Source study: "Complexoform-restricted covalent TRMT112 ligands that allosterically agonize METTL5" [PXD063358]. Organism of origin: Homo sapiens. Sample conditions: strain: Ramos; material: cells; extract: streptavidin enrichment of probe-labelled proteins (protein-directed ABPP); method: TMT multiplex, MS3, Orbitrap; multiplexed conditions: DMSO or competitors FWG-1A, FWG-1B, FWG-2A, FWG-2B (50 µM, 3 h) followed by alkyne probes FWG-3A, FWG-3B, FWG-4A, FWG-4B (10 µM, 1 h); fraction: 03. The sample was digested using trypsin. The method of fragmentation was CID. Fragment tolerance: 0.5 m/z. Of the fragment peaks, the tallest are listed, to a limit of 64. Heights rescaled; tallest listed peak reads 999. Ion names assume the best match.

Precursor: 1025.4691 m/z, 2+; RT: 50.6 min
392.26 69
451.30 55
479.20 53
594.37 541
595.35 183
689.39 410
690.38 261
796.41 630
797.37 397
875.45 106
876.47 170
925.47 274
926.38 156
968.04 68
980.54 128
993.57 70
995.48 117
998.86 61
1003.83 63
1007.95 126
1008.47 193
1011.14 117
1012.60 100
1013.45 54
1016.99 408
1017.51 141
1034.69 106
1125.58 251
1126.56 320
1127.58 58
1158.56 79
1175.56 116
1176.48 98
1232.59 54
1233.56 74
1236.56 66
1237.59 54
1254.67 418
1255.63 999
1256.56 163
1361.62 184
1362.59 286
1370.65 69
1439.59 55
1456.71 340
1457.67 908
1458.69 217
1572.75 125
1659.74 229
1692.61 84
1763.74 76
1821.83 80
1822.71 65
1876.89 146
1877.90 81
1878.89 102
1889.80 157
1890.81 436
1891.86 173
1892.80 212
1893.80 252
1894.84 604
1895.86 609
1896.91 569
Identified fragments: 689.39 = y(6) | 875.45 = y(8) | 1125.58 = y(10) | 1254.67 = y(11) | 1456.71 = y(13) | 392.26 = b(1) | 479.20 = b(2) | 594.37 = b(3) | 796.41 = b(5) | 925.47 = b(6) | 1012.60 = b(7) | 1175.56 = b(8) | 1232.59 = b(9) | 1361.62 = b(10) | 1236.56 = y(11)-H2O | 1439.59 = y(13)-NH3 | 995.48 = b(7)-NH3 | 1158.56 = b(8)-NH3 | 451.30 = a(2) | 595.35 = b(3) iso1 | 797.37 = b(5) iso1 | 926.38 = b(6) iso1 | 1013.45 = b(7) iso1 | 1176.48 = b(8) iso1
Candidates, best first:
  [TMTpro]-SSDSDESYGEGC[Carbamidomethyl]IALR (0.99)
Modified residues: a TMTpro tag on the N-terminus and carbamidomethylation on C12
Chemical formula: C77[13C]7H133N21[15N]2O34S
Calculated mass: 2048.9282 Da
Cleavages seen: 9 of 15
Protein's organism: Homo sapiens
Neutral mass: 2048.924 Da
Order taken from the database: S4-D5, G11-R16